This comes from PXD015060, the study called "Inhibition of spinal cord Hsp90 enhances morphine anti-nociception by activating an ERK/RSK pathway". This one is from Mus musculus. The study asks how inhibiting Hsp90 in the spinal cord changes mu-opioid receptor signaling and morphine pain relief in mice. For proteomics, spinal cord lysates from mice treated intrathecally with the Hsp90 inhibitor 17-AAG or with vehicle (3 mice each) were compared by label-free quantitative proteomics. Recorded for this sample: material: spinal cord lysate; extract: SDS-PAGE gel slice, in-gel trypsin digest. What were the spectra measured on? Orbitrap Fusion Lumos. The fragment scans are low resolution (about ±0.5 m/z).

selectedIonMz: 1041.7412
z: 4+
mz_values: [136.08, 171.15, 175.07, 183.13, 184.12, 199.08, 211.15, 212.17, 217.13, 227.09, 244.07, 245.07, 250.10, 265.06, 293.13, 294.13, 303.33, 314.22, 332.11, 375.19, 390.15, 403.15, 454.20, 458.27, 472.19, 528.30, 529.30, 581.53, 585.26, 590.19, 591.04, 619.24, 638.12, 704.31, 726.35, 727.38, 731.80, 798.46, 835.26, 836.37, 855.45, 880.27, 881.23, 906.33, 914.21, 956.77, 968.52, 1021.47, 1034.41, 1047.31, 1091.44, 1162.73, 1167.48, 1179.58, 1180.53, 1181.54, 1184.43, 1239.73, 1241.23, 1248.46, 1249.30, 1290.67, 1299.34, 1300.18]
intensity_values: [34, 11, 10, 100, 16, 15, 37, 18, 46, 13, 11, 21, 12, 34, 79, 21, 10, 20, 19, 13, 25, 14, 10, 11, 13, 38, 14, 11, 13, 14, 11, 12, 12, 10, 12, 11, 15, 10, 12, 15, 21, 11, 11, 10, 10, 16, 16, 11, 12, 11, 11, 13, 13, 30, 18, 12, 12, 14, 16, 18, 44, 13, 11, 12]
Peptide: no reliable match
Precursor neutral mass: 4162.936 Da